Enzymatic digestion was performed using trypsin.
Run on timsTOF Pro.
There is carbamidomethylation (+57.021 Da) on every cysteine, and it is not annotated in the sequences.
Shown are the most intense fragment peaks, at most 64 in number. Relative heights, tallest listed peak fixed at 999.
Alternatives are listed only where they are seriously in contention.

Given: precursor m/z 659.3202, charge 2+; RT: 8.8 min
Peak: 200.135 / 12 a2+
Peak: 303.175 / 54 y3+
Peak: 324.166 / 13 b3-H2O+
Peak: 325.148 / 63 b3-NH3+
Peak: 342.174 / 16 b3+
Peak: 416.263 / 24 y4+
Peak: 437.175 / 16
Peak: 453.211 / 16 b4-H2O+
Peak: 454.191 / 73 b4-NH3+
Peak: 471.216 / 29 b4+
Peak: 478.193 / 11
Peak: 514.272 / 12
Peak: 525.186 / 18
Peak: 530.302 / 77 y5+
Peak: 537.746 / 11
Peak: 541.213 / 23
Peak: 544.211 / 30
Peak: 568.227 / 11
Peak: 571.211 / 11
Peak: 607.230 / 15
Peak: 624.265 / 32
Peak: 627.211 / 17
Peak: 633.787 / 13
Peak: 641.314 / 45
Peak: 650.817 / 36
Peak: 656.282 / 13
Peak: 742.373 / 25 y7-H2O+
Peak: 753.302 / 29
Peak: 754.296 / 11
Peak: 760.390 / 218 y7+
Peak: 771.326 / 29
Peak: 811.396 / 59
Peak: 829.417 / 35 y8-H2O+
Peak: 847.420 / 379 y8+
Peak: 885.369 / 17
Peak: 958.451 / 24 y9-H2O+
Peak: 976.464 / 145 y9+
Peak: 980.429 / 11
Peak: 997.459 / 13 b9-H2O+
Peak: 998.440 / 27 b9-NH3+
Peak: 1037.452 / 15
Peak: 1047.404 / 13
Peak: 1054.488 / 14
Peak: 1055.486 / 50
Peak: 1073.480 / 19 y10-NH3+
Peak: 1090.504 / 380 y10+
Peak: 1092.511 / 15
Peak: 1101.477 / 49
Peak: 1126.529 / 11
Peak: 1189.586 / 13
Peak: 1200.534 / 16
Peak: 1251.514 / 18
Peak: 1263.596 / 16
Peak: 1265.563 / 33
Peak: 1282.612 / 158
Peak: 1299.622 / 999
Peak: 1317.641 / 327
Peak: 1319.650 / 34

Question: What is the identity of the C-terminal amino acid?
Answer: Arginine (R).

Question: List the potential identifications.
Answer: QVNESTENIGAR, 99%

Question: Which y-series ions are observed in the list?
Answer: y3, y4, y5, y7, y8, y9 and y10.